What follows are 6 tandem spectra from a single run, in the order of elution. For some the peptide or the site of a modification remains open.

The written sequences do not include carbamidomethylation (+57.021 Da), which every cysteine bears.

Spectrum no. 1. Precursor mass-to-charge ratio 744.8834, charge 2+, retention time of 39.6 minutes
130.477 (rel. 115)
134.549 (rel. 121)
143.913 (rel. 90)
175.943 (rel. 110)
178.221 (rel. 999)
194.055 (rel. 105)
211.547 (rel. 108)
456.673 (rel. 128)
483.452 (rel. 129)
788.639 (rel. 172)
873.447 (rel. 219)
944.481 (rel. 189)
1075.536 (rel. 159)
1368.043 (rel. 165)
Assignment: VTAAAMAGNK(+114.04)STPR
Certainty: 60%
Peak assignments: 873.447 y7, 944.481 y8, 1075.536 y9

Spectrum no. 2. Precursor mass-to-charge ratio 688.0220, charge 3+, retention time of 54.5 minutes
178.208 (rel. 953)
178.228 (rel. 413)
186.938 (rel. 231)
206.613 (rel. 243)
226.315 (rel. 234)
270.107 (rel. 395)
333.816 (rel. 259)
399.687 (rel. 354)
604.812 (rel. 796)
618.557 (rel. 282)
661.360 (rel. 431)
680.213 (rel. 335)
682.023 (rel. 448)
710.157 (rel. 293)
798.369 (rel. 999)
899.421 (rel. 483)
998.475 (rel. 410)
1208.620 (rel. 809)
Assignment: GPDAASK(+114.04)LPLVTPHTQCR
Certainty: 90%
Mods: a diglycine remnant of ubiquitin on K7; Chemical formula: C87H144N28O28S; Order not fixed by the main ion series: G1-D3, A4-K7, P9-L10, P13-R18
Peak assignments: 798.369 y6, 1208.620 y10, 604.812 y10^2, 899.421 y7, 682.023 precursor-H2O^3, 661.360 y11^2, 998.475 y8, 270.107 b3, 399.687 y6^2

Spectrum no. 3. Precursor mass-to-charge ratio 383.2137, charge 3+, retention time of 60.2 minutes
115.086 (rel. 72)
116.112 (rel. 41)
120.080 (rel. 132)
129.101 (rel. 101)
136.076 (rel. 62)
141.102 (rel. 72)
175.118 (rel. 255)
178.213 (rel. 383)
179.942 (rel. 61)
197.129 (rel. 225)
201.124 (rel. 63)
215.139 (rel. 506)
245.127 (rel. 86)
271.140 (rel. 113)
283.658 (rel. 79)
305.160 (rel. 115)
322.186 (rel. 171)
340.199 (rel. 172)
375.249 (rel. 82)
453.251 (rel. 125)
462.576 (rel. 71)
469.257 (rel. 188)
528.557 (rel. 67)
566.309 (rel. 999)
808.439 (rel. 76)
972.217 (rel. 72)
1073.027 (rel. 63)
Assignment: ELPK(+114.04)PFFR
Certainty: 99%
Mods: a diglycine remnant of ubiquitin on K4; Chemical formula: C55H82N14O13; Order not fixed by the main ion series: none
Peak assignments: 566.309 y4, 215.139 a2, 175.118 y1, 469.257 y3, 340.199 y7^3, 322.186 y2, 120.080 immonium F, 453.251 y6^2, 305.160 y2-NH3, 245.127 int(PF), 283.658 y4^2, 808.439 y5

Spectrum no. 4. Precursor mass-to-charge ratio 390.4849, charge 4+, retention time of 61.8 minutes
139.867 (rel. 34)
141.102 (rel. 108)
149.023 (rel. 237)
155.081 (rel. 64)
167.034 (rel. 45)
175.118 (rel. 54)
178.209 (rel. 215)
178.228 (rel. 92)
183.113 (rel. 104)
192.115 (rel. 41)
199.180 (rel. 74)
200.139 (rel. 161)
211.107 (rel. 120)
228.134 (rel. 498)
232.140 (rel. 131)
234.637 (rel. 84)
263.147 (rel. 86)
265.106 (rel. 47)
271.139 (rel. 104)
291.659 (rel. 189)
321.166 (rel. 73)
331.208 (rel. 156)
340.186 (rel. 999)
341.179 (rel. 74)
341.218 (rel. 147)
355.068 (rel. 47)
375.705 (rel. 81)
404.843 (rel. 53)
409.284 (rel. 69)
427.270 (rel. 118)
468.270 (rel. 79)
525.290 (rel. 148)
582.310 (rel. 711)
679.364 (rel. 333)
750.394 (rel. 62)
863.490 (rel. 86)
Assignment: LNILK(+114.04)LAPGGHVGR
Certainty: 99%
Mods: a diglycine remnant of ubiquitin on K5; Chemical formula: C69H119N23O18; Order not fixed by the main ion series: L1-N2, L4-K5
Peak assignments: 340.186 y7^2, 582.310 y6, 228.134 b2, 679.364 y7, 291.659 y6^2, 200.139 a2, 331.208 y3, 525.290 y5, 341.218 b3, 232.140 y2, 211.107 b2-NH3, 863.490 y9, 263.147 y5^2, 234.637 y4^2, 375.705 y8^2, 468.270 y4, 155.081 int(PG), 750.394 y8, 175.118 y1

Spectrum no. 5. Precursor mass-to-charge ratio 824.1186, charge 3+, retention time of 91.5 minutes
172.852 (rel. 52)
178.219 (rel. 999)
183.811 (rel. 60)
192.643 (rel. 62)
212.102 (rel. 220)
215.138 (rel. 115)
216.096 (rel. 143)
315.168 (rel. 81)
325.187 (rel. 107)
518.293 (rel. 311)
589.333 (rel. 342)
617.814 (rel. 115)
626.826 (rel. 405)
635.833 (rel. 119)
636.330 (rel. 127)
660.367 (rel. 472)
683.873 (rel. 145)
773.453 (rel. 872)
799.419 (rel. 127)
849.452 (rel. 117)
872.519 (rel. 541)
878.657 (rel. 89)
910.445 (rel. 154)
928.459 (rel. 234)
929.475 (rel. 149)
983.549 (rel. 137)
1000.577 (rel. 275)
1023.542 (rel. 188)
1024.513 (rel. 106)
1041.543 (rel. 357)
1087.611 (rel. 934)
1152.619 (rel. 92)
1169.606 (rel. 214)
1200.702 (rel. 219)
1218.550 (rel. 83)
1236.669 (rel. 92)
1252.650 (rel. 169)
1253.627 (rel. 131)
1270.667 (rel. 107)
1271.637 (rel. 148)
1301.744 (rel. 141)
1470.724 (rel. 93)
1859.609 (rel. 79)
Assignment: ELAKVEEEIQTLSQVLAAK(+114.04)EK
Certainty: 99%
Mods: a diglycine remnant of ubiquitin on K19; Chemical formula: C107H184N28O38; Order not fixed by the main ion series: E1-E7, K19-K21
Peak assignments: 1087.611 y9, 773.453 y6, 872.519 y7, 660.367 y5, 626.826 b11-H2O^2, 1041.543 b9, 589.333 y4, 518.293 y3, 1000.577 y8, 928.459 b8, 1200.702 y10, 1169.606 b10, 1023.542 b9-H2O, 1252.650 b11-H2O, 910.445 b8-H2O, 216.096 int(SQ), 1301.744 y11, 983.549 y8-NH3, 1253.627 b11-NH3, 636.330 b11^2 isotope, 799.419 b7, 635.833 b11^2, 849.452 b15^2, 215.138 a2, 1024.513 b9-NH3, 315.168 int(SQV)

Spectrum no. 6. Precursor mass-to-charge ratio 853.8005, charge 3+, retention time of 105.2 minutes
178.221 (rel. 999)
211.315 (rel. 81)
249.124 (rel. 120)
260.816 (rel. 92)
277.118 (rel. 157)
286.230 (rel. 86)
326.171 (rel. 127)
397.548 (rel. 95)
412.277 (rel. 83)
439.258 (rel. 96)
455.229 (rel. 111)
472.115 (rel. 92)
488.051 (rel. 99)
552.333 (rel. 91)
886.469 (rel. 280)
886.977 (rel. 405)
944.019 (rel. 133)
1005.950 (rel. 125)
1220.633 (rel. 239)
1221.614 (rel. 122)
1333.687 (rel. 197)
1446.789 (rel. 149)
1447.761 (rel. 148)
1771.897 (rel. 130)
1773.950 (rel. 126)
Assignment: EFITALIPEVILCTK(+114.04)EVSVGAR
Certainty: 60%
Peak assignments: 886.977 y15^2 isotope, 886.469 y15^2, 1333.687 y11, 277.118 b2, 1446.789 y12, 326.171 int(PEV), 249.124 a2, 439.258 int(IPEV)

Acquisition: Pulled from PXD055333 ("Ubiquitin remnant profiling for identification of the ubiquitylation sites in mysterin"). The biological material was derived from Homo sapiens. Proteolysis: trypsin. The peptide ions were fragmented by HCD; the mass spectrometer was Orbitrap Fusion Lumos.